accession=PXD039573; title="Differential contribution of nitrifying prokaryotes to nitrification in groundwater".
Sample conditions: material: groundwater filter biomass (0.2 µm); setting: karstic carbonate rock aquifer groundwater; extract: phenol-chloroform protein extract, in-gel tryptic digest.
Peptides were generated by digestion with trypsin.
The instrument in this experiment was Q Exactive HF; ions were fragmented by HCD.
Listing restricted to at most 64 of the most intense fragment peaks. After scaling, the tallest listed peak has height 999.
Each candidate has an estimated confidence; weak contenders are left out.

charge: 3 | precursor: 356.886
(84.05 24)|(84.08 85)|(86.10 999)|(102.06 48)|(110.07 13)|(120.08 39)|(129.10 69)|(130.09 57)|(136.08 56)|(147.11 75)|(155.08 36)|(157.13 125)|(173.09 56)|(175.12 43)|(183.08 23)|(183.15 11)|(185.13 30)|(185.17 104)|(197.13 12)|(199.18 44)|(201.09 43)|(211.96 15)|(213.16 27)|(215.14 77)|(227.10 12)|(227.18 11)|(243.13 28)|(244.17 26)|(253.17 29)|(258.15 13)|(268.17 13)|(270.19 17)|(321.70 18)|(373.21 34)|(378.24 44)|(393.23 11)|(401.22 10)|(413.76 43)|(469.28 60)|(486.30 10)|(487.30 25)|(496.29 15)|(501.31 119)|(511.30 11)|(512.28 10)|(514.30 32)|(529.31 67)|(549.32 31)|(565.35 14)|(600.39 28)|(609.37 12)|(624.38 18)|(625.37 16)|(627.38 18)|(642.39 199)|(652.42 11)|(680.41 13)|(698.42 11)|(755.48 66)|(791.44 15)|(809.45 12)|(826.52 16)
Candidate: IEAIIRPEK
Posterior probability: 99%
Observed mass: 1067.636 Da | Residues the ladder does not order: I1-E2, P7-E8
Labelled peaks: 147.11 is y1; 373.21 is y3; 529.31 is y4; 642.39 is y5; 321.70 is y5^2; 755.48 is y6; 378.24 is y6^2; 826.52 is y7; 413.76 is y7^2; 243.13 is b2; 129.10 is y1-H2O; 130.09 is y1-NH3; 258.15 is y2-H2O; 511.30 is y4-H2O; 512.28 is y4-NH3; 624.38 is y5-H2O; 625.37 is y5-NH3; 469.28 is y8-H2O^2; 215.14 is a2; 157.13 is internal AI-CO; 173.09 is internal EA-CO; 183.08 is internal EA-H2O; 185.13 is internal AI; 199.18 is internal II-CO; 201.09 is internal EA; 227.10 is internal PE; 227.18 is internal II; 270.19 is internal IR; 496.29 is internal IRPE; 84.05 is imm(E-H2O); 84.08 is imm(K-NH3); 86.10 is imm(L/I); 102.06 is imm(E)